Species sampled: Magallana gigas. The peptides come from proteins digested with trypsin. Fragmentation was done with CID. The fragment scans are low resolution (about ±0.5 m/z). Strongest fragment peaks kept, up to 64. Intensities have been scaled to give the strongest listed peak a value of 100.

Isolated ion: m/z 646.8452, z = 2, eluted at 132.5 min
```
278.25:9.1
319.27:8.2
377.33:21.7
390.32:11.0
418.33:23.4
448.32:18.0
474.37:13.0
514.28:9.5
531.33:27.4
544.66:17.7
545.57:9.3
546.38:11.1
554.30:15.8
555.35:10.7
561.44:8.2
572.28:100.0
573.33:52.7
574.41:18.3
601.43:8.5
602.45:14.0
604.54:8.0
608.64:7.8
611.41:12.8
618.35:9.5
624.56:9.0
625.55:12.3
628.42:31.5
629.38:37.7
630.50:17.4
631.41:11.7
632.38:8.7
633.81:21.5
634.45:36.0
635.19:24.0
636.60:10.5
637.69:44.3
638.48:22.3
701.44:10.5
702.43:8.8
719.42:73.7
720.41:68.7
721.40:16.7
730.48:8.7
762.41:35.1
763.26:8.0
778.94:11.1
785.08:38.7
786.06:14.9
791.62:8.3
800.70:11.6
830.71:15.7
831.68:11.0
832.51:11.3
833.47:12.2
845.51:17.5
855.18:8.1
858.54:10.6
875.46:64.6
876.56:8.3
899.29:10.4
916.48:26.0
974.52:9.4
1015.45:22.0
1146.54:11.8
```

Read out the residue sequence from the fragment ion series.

The precursor appears at m/z 646.8452 with charge 2+; its neutral mass is 1291.676 Da.

y ladder (C-terminus first), start = water + proton (19.018):
y2 278.25: +259.23 = perhaps C(+57.02) + V, or K/Q + M (order unknown)
y3 377.33: +99.08 = V
y4 448.32: +70.99 = A
y5 634.45: +186.13 = W
y6 762.41: +127.96 = K/Q
y7 875.46: +113.05 = L/I
y8 974.52: +99.06 = V
Intact peptide (MH+) less the final y ion: 318.16 = a gap, not read here

The b ions, taken from the N-terminus, build up from a proton (1.007):
b? 319.27: +318.26 = a gap, not read here
b? 418.33: +99.06 = V
b? 531.33: +113.00 = L/I
b? 845.51: +314.18 = perhaps K/Q + W (order unknown)
b? 916.48: +70.97 = A
b? 1146.54: +230.06 = perhaps D + D, or E + T, or M + V (order unknown)
Delta (MH+ - H2O - last b): 128.13 = K/Q

b 1146.54 plus y 278.25 differs from the neutral mass plus two protons by 131.10 = M

These singly charged ions give only part of the sequence: [318.26]VL(K/Q)WAVM(K/Q). Any L could be I.

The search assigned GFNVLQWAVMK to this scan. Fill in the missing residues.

GFN accounts for the 318.26 gap (calc. 318.133).
The whole peptide comes to 1291.675 Da, against 1291.676 measured.

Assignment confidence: near certain, 99%
Peaks accounted for: y2+ at 278.25 | b3+ at 319.27 | y3+ at 377.33 | a4+ at 390.32 | b4+ at 418.33 | y4+ at 448.32 | b5-NH3+ at 514.28 | b5+ at 531.33 | y10++ at 618.35 | y5+ at 634.45 | precursor-H2O++ at 637.69 | y6+ at 762.41 | y6+ iso1 at 763.26 | b7+ at 845.51 | y7-NH3+ at 858.54 | y7+ at 875.46 | y7+ iso1 at 876.56 | b8+ at 916.48 | y8+ at 974.52 | b10+ at 1146.54